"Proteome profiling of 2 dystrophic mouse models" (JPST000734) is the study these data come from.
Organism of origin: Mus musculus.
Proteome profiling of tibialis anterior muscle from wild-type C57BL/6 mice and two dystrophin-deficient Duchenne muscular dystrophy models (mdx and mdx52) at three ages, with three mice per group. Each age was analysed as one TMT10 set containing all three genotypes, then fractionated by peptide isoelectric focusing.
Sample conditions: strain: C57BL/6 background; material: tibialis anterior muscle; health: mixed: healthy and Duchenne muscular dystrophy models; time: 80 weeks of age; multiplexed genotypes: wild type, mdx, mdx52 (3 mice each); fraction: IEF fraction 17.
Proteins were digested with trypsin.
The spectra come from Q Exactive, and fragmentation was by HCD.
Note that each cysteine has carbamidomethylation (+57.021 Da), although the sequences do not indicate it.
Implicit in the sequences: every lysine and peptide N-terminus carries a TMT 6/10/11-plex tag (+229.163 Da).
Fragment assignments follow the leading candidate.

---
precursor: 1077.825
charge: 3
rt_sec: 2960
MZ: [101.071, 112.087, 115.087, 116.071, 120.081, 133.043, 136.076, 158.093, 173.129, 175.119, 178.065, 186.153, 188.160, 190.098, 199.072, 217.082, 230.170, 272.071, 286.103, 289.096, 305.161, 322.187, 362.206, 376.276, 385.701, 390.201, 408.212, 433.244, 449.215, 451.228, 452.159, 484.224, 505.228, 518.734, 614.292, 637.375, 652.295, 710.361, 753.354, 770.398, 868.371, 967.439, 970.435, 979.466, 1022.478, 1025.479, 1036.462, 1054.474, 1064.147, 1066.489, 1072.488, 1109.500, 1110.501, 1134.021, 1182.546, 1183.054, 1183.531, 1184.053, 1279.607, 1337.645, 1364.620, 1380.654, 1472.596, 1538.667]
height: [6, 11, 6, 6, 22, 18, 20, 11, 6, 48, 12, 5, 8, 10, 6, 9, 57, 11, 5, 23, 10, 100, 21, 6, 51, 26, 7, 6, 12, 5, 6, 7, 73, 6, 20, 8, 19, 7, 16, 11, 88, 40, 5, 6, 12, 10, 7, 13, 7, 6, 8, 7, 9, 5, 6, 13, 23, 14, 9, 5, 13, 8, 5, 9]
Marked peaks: 175.119 = y1 +R, 322.187 = y2 +F, 451.228 = y3 +E, 614.292 = y4 +Y, 770.398 = y5 +R, 385.701 = y5^2, 1182.546 = y20^2, 390.201 = b1 +C, 505.228 = b2 +N(deam), 652.295 = b3 +F, 868.371 = b5 +TD, 967.439 = b6 +V, 1054.474 = b7 +S, 158.093 = y1-NH3, 305.161 = y2-NH3, 1022.478 = y8-NH3, 1109.500 = y9-NH3, 1279.607 = y11-NH3, 1380.654 = y12-NH3, 1036.462 = b7-H2O, 362.206 = a1, 199.072 = internal TD-H2O, 217.082 = internal TD, 289.096 = internal CQ, 449.215 = internal RYE, 452.159 = internal CQY, 101.071 = Q immonium, 112.087 = R-NH3 immonium, 120.081 = F immonium, 133.043 = C(cam) immonium, 136.076 = Y immonium, 230.170 = intact tag, 1110.501 = y9-NH3 isotope, 1183.054 = y20^2 isotope
ID: CN(deam)FTDVSECQYTVTGLSPGDRYEFR
Confidence: high
Modified residues: deamidation on N2
Elemental formula: C136[13C]4H208N35[15N]O48S2
Calculated mass: 3230.4488 Da
Matched intensity: 76%
Bonds covered: 11 of 24
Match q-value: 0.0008
Protein match: Titin (Ttn, A2ASS6)
Organism: Mus musculus
Precursor neutral mass: 3230.453 Da
Order taken from the database: T4-D5, E8-D20